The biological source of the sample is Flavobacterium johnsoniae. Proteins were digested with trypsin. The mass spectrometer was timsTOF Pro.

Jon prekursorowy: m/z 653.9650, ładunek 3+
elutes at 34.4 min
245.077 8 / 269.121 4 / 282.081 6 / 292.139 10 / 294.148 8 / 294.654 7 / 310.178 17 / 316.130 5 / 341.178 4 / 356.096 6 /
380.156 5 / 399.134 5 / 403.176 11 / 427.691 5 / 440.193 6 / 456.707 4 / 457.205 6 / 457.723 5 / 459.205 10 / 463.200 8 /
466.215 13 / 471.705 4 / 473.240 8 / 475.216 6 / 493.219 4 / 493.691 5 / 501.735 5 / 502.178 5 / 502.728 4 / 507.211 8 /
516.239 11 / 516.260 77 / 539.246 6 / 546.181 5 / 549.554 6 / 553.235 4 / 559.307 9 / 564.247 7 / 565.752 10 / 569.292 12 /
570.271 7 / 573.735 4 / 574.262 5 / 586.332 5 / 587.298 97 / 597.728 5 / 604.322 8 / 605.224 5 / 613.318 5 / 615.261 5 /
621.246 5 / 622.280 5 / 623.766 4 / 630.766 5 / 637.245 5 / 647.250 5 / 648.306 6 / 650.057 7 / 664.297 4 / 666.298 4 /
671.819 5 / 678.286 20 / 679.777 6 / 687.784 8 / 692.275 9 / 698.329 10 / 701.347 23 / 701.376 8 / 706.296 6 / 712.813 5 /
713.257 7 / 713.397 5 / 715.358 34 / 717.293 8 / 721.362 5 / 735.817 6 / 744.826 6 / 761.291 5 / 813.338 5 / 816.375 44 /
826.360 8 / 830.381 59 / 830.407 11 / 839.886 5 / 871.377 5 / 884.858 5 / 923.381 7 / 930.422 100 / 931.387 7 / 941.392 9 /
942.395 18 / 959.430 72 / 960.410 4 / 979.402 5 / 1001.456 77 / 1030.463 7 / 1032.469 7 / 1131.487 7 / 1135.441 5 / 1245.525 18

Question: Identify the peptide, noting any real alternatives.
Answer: KNC(+57.02)LAQDEANDDLYYK (99%)

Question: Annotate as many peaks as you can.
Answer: 245.08 DE internal | 294.15 b5^2+ | 310.18 y2 | 403.18 b3 | 456.71 y7-18^2+ | 457.21 y7-17^2+ | 459.21 NC(+57.02)LA internal | 471.71 b8-17^2+ | 473.24 y3 | 507.21 DDLY internal | 516.26 b4 | 564.25 b10-17^2+ | 565.75 y9^2+ | 569.29 b5-18 | 570.27 b5-17 | 586.33 y4 | 587.30 b5 | 678.29 y11-18^2+ | 687.78 b12^2+ | 698.33 b6-17 | 701.35 y5 | 715.36 b6 | 735.82 b13-17^2+ | 816.38 y6 | 830.38 b7 | 930.42 y7 | 942.40 b8-17 | 959.43 b8 | 1001.46 y8 | 1030.46 b9 | 1245.53 y10

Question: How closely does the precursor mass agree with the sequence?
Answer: Using the theoretical m/z of 653.9633, one obtains an error of +2.6 ppm.